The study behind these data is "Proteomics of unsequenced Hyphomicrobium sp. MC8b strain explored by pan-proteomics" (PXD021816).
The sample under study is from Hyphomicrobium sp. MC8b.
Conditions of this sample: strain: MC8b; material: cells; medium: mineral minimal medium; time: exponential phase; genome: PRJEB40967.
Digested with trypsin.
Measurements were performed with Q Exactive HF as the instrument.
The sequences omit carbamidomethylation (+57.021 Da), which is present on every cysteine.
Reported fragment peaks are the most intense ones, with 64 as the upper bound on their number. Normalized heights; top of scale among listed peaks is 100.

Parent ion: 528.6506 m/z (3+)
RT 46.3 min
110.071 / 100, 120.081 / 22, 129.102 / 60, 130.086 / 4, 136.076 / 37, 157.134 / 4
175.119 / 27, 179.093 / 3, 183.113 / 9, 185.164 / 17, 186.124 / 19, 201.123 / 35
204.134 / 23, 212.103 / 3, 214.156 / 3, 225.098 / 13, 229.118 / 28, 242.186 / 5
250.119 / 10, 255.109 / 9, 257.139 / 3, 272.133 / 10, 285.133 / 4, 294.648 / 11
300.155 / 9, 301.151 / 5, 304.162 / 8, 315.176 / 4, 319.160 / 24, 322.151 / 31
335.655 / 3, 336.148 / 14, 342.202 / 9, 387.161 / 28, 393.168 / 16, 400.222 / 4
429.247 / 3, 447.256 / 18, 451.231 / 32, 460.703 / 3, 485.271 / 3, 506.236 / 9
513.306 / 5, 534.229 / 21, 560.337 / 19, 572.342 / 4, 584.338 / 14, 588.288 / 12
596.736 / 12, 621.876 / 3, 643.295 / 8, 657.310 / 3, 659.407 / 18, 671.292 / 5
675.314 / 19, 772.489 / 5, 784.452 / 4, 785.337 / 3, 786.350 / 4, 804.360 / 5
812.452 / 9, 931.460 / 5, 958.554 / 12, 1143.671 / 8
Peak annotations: 204.13 y2 +GK | 319.16 y3 +D | 447.26 y4 +K | 560.34 y5 +L | 659.41 y6 +V | 772.49 y7 +I | 958.55 y9 +DA | 1143.67 y11 +GK | 572.34 y11++ | 621.88 y12++ +V | 229.12 b2 +ID | 342.20 b3 +L | 812.45 b8 | 129.10 y1-H2O | 130.09 y1-NH3 | 186.12 y2-H2O | 301.15 y3-H2O | 429.25 y4-H2O | 201.12 a2 | 784.45 a8 | 300.16 int. DAI
Match: IDLVGKDAIVLKDGK (secure, 99%)
Modifications: none
Chemical formula: C71H126N18O22
Calculated mass: 1582.9294 Da
Error: +0.4 ppm
Intensity explained: 36%
Cleavages seen: 10 of 14
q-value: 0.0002
Protein match: Cobaltochelatase subunit CobS (HYPDE_39008, N0BGB3)
Residues: 109-123
Measured neutral mass: 1582.930 Da